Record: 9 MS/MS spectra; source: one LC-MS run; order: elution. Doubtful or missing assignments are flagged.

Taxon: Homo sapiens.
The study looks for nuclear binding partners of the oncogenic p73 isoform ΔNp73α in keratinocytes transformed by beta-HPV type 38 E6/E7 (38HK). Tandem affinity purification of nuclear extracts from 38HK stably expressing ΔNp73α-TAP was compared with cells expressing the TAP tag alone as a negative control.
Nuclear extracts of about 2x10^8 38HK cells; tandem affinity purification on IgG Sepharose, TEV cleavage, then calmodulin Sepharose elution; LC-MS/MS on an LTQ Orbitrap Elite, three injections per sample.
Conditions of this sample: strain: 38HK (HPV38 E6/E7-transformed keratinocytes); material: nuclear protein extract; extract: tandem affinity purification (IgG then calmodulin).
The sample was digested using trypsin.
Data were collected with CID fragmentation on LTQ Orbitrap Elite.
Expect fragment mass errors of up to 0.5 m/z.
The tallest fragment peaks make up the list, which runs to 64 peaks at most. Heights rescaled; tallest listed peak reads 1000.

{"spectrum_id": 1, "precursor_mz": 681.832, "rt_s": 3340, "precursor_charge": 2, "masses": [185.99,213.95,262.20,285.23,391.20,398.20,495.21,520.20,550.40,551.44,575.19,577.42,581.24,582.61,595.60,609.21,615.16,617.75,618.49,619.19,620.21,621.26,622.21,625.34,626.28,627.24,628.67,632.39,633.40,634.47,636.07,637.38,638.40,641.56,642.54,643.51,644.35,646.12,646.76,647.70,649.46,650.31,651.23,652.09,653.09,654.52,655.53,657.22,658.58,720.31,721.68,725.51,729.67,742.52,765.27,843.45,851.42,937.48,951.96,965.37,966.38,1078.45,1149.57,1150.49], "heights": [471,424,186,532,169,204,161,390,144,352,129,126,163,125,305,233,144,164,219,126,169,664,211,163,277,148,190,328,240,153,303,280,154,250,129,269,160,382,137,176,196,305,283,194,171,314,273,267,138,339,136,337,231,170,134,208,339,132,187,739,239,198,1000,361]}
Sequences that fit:
#1 (cam)-GVAINMVTEEDK | 55%
Precursor neutral mass: 1361.649 Da
Peaks accounted for: 1149.57 = y10 | 965.37 = y8 | 621.26 = y5 | 285.23 = b3 | 185.99 = a2 | 520.20 = y4 | 1150.49 = y10 iso1 | 720.31 = y6 | 851.42 = y7 | 626.28 = b6-17 | 966.38 = y8 iso1 | 622.21 = y5 iso1 | 843.45 = b8 | 398.20 = b4 | 1078.45 = y9 | 262.20 = y2 | 742.52 = b7 | 391.20 = y3 | 625.34 = b6-18 | 495.21 = b5-17 | 627.24 = b6-17 iso1

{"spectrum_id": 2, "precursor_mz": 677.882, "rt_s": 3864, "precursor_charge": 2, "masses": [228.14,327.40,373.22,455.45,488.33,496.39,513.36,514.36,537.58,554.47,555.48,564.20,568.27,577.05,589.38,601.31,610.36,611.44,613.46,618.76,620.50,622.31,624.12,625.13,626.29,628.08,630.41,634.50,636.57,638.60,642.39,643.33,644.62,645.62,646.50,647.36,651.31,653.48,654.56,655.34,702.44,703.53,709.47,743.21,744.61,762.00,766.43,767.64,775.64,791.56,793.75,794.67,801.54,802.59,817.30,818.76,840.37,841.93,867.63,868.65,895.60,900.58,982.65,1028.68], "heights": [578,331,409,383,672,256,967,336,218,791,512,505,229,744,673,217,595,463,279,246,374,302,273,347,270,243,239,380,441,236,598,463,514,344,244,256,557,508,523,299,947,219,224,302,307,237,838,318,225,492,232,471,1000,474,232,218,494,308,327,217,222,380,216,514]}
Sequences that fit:
#1 (cam)-LGVQVVITDPEK | 65%
Precursor neutral mass: 1353.749 Da
Peaks accounted for: 801.54 = y7 | 702.44 = y6 | 554.47 = b5 | 589.38 = y5 | 488.33 = y4 | 228.14 = b2 | 1028.68 = y9 | 653.48 = b6 | 802.59 = y7 iso1 | 373.22 = y3 | 455.45 = b4 | 900.58 = y8 | 327.40 = b3 | 867.63 = b8 | 703.53 = y6 iso1 | 868.65 = b8 iso1 | 982.65 = b9

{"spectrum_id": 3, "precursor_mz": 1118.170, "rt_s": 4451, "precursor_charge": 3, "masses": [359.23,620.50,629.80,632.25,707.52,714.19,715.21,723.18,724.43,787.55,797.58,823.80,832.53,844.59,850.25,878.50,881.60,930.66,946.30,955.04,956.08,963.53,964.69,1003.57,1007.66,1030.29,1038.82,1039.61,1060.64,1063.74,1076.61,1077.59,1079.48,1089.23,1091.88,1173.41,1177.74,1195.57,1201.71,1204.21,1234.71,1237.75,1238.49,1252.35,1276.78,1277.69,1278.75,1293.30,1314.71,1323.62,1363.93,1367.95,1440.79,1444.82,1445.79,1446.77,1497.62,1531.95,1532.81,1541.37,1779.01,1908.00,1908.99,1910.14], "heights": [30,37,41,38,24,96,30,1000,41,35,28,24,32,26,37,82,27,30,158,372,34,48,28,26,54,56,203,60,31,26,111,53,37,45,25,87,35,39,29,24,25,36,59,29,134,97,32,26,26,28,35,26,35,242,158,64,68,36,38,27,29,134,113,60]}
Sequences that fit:
#1 RDNSDFDLLTVSETAN(deam)EPPQDEGNSFNSPR | 75%
#2 RDNSDFDLLTVSETANEPPQ(deam)DEGNSFNSPR | 5%
Protein match: Eukaryotic translation initiation factor 3 subunit D (EIF3D, O15371)
Protein's organism: Homo sapiens
Precursor neutral mass: 3351.488 Da
Peaks accounted for (best match): 723.18 = y13^2+ | 955.04 = b17^2+ | 1444.82 = y13 | 1038.82 = y19^2+ | 1445.79 = y13 iso1 | 946.30 = b17-18^2+ | 1276.78 = b11 | 1076.61 = b9 | 1277.69 = b11 iso1 | 714.19 = y13-18^2+ | 1173.41 = b21^2+ | 878.50 = y8 | 1007.66 = y9 | 1077.59 = b9 iso1 | 963.53 = b8 | 620.50 = y5 | 787.55 = y14^2+ | 1177.74 = b10 | 832.53 = b7-18 | 359.23 = y3 | 1252.35 = y23^2+ | 964.69 = b8 iso1 | 797.58 = b14^2+ | 1323.62 = b24^2+ | 881.60 = b16-18^2+ | 1314.71 = b24-18^2+ | 1003.57 = b18^2+ | 707.52 = y6

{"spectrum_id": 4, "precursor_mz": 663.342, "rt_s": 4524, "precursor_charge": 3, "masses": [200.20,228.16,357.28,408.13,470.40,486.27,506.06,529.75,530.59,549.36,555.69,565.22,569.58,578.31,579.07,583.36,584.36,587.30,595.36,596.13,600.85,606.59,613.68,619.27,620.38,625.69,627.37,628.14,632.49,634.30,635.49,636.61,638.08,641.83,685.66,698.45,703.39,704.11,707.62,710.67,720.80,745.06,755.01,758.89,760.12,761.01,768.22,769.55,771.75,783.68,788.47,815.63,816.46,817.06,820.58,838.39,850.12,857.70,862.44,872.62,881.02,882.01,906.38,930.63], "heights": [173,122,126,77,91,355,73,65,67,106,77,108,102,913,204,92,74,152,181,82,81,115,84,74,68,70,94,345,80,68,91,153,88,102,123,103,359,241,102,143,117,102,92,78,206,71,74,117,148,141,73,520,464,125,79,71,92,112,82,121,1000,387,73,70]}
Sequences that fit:
#1 (cam)-GIEILTDMSRPVELSDR | 65%
Precursor neutral mass: 1987.004 Da
Peaks accounted for: 881.02 = y15^2+ | 578.31 = b10-18^2+ | 815.63 = y7 | 703.39 = y12^2+ | 486.27 = y8^2+ | 760.12 = y13^2+ | 595.36 = y10^2+ | 200.20 = a2 | 587.30 = b10^2+ | 357.28 = b3 | 685.66 = b12^2+ | 228.16 = b2 | 850.12 = b15^2+ | 583.36 = b5 | 470.40 = b4 | 619.27 = y5 | 625.69 = y16^3+ | 930.63 = b8 | 529.75 = y9^2+

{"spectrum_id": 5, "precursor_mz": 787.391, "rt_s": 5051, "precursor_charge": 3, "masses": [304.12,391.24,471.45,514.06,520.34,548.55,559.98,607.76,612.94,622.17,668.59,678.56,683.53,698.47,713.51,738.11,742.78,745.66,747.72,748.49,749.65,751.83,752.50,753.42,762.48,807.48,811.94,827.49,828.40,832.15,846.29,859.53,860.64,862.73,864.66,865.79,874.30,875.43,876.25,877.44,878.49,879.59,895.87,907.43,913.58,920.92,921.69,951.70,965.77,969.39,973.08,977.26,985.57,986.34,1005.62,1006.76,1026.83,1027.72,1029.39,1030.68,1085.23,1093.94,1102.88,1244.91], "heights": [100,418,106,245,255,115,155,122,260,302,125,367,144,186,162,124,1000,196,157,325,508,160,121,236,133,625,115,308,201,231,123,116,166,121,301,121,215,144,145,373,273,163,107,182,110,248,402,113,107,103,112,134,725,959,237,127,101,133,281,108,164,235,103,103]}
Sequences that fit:
#1 (cam)-IRELESQISELQEDLESER | 55%
#2 IRELE(cam)SQISELQEDLESER | 10%
#3 IRE(cam)LESQISELQEDLESER | 10%
Precursor neutral mass: 2359.151 Da
Peaks accounted for (best match): 742.78 = b12^2+ | 985.57 = b16^2+ | 391.24 = y3 | 877.44 = y7 | 678.56 = b11^2+ | 748.49 = y6 | 622.17 = b10^2+ | 864.66 = b14^2+ | 1029.39 = b17^2+ | 612.94 = b10-18^2+ | 520.34 = y4 | 514.06 = b8^2+ | 1005.62 = y8 | 1093.94 = b18^2+ | 832.15 = y14^2+ | 698.47 = b5 | 559.98 = y9^2+ | 1006.76 = y8 iso1 | 548.55 = b9-18^2+ | 913.58 = b7 | 304.12 = y2

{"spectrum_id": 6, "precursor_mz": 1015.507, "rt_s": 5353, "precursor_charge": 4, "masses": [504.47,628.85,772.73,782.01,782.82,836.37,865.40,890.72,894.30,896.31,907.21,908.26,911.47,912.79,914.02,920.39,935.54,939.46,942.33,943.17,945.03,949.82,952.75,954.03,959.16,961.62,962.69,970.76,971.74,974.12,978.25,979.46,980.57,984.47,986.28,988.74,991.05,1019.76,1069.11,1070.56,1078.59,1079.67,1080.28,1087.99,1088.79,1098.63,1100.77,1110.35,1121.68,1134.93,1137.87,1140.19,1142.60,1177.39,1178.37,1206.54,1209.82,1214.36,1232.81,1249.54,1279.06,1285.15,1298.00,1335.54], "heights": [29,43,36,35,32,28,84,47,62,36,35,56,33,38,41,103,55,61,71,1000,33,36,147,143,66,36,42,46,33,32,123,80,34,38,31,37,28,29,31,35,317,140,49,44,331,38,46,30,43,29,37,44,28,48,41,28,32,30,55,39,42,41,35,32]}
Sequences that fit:
#1 GGHTSVVC(cam)YLLDYPNNLLSAPPPDVTQ(deam)LTPPSHDLNR | 35%
#2 GGHTSVVC(cam)YLLDYPNNLLSAPPPDVTQLTPPSHDLN(deam)R | 15%
#3 GGHTSVVC(cam)YLLDYPNNLLSAPPPDVTQLTPPSHDLNR via the M+1 peak | 10%
Precursor neutral mass: 4057.999 Da
Peaks accounted for (best match): 943.17 = y17^2+ | 1078.59 = y20^2+ | 952.75 = b17^2+ | 978.25 = y18^2+ | 865.40 = y24^3+ | 935.54 = y8

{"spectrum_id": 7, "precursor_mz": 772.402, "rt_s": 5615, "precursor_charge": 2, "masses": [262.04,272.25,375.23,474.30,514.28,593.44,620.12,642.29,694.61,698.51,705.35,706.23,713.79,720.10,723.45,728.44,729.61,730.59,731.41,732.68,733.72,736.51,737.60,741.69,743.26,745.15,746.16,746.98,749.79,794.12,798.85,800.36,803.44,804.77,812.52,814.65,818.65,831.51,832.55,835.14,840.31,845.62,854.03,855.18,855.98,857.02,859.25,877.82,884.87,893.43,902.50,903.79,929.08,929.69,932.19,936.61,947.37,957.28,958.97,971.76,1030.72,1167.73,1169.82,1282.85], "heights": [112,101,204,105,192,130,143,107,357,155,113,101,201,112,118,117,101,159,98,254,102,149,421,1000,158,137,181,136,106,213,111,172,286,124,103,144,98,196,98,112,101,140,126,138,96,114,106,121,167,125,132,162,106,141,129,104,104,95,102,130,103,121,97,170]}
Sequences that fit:
#1 (carb)-LSAQAQVAEDILDK | 85%
Cleavages seen: 7 of 13
Protein match: GTPase-activating protein and VPS9 domain-containing protein 1 (GAPVD1, Q14C86)
Protein's organism: Homo sapiens
Precursor neutral mass: 1542.789 Da
Peaks accounted for: 741.69 = b7 | 694.61 = y13^2+ | 803.44 = y7 | 375.23 = y3 | 514.28 = b5 | 1282.85 = b12 | 902.50 = y8 | 723.45 = b7-18 | 262.04 = y2 | 642.29 = b6 | 812.52 = b8 | 1030.72 = y9 | 1169.82 = b11

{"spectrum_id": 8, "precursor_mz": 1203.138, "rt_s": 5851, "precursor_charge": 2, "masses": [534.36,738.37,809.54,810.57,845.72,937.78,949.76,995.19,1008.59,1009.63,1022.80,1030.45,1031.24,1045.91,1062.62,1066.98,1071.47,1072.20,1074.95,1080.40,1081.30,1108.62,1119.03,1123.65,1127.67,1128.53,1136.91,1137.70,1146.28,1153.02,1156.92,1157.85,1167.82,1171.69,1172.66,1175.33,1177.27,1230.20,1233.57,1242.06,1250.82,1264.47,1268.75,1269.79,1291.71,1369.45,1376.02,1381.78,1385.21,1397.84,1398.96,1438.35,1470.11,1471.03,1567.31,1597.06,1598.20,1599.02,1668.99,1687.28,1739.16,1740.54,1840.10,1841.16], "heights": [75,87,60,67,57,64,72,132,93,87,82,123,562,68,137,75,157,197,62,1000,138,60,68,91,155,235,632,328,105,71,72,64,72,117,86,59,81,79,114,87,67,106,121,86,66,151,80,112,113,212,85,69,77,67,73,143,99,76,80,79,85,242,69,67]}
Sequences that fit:
#1 GIIRPGTAFELLEAQAATGYVID | 99%
Cleavages seen: 9 of 22
Protein match: Plectin (PLEC, Q15149)
Protein's organism: Homo sapiens
Precursor neutral mass: 2404.261 Da
Cleavage: one end was not made by the enzyme
Peaks accounted for: 1080.40 = b21^2+ | 1136.91 = b22^2+ | 1397.84 = b13 | 1127.67 = a11 or b22-18^2+ | 1597.06 = b15 | 1268.75 = b12 | 1598.20 = b15 iso1 | 1008.59 = y10 | 738.37 = y7 | 1269.79 = b12 iso1 | 1398.96 = b13 iso1 | 1739.16 = b17 | 1840.10 = b18 | 1841.16 = b18 iso1 | 937.78 = y9 | 809.54 = y8

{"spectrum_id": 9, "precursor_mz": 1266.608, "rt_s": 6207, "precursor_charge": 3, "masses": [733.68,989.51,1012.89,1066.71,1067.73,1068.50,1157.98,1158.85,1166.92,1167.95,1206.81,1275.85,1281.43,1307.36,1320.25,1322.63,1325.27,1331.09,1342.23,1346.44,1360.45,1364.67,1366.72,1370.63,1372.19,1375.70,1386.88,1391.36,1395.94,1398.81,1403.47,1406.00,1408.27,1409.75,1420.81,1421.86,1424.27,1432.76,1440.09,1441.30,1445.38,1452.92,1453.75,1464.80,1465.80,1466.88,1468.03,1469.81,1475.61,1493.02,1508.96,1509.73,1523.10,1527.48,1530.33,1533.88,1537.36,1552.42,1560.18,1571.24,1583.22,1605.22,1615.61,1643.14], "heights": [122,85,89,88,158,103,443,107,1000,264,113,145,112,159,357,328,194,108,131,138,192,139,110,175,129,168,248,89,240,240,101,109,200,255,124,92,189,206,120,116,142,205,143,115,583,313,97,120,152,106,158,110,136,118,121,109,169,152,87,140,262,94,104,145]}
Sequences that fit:
#1 HLWPVVPDDVEQLC(cam)N(deam)ELSSIPSTLSLNSESTSSR | 30%
#2 HLWPVVPDDVEQ(deam)LC(cam)NELSSIPSTLSLNSESTSSR | 15%
Precursor neutral mass: 3796.802 Da
Peaks accounted for (best match): 1166.92 = b20^2+ | 1465.80 = y14 | 1157.98 = b20-18^2+ | 1320.25 = y24^2+ | 1466.88 = y14 iso1 | 1583.22 = y29^2+ | 1409.75 = b25^2+ | 1533.88 = y28^2+